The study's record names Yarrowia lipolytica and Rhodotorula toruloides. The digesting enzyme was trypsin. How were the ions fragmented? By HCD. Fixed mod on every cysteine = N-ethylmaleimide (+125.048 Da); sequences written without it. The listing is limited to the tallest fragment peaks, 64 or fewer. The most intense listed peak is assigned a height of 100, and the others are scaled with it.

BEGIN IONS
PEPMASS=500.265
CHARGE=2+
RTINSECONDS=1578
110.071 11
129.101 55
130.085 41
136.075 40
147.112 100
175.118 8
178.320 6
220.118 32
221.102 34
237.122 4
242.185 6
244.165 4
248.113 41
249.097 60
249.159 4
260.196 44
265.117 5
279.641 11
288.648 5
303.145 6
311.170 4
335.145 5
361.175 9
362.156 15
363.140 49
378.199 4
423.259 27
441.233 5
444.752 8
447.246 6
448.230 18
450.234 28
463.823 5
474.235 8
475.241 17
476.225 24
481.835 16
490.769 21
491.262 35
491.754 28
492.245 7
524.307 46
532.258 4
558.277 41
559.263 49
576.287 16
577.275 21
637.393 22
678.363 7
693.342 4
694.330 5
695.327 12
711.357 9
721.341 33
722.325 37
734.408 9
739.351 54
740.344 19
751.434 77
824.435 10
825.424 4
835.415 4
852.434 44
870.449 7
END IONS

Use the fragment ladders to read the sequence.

At charge 2+, a precursor m/z of 500.265 gives a neutral mass of 998.515 Da.

y ions, from the C-terminus, starting at water plus a proton (19.018):
y1 147.112: +128.094 = K
y2 260.196: +113.084 = L/I
y3 423.259: +163.063 = Y
y4 524.307: +101.048 = T
y5 637.393: +113.086 = L/I
y6 751.434: +114.041 = N
Gap from the last y ion to MH+: 248.09 = maybe M(+15.99) + T; order not shown

Here is the b series, read from the N-terminus and starting from a proton (1.007):
b2 249.097: +248.090 = maybe M(+15.99) + T; order not shown
b3 363.140: +114.043 = N
b4 476.225: +113.085 = L/I
b5 577.275: +101.050 = T
b6 740.344: +163.069 = Y
Remainder from the last b ion to MH+ minus water: 241.17 = maybe K + L/I; order not shown

Putting the steps together: <248.090>NLTYLK. This is not a full sequence. Leu and Ile weigh the same, so both are written L.

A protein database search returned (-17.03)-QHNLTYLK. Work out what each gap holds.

248.090 Da is (-17.03)-QH, whose residues add up to 248.091.
Its calculated mass is 998.519 Da, and the precursor gives 998.515.

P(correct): 99%
What each peak is: 147.112 (y1), 260.196 (y2), 423.259 (y3), 524.307 (y4), 637.393 (y5), 751.434 (y6), 444.752 (y7²⁺), 249.097 (b2), 363.140 (b3), 476.225 (b4), 577.275 (b5), 740.344 (b6), 129.101 (y1-H2O), 130.085 (y1-NH3), 242.185 (y2-H2O), 734.408 (y6-NH3), 559.263 (b5-H2O), 722.325 (b6-H2O), 362.156 (b6-NH3²⁺), 835.415 (b7-H2O), 221.102 (a2), 335.145 (a3), 448.230 (a4), 491.262 (precursor-H2O²⁺), 491.754 (precursor-NH3²⁺), 237.122 (internal TY-CO), 265.117 (internal TY), 378.199 (internal LTY), 492.245 (internal NLTY), 110.071 (imm(H)), 136.075 (imm(Y))